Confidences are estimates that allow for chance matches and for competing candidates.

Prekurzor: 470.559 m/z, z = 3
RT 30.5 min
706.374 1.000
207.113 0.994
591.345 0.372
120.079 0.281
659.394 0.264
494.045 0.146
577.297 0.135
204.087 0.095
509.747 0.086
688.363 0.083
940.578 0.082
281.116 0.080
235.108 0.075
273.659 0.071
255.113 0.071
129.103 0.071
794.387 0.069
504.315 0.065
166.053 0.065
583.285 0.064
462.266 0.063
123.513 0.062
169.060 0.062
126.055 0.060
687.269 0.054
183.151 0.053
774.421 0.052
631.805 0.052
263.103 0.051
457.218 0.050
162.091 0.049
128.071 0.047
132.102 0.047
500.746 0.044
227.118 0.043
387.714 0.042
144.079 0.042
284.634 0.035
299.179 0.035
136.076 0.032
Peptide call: M(+15.99)PFEDDNRTRL [99%]
Modifications: oxidation on M1; Calculated monoisotopic mass: 1408.6405 Da; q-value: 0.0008; Taxon: Homo sapiens; Neutral mass: 1408.655 Da
Assignments: immonium F at 120.08, y1 at 132.10, y6(2+) at 387.71, y8-H2O(2+) at 500.75, y8(2+) at 509.75, y9(2+) at 583.29, y10(2+) at 631.81, y5 at 659.39, y6 at 774.42

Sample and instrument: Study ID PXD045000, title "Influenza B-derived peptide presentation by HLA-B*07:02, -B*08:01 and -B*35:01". Sample: Homo sapiens. No protease digestion was performed before the peptides were measured. The instrument used was Q Exactive.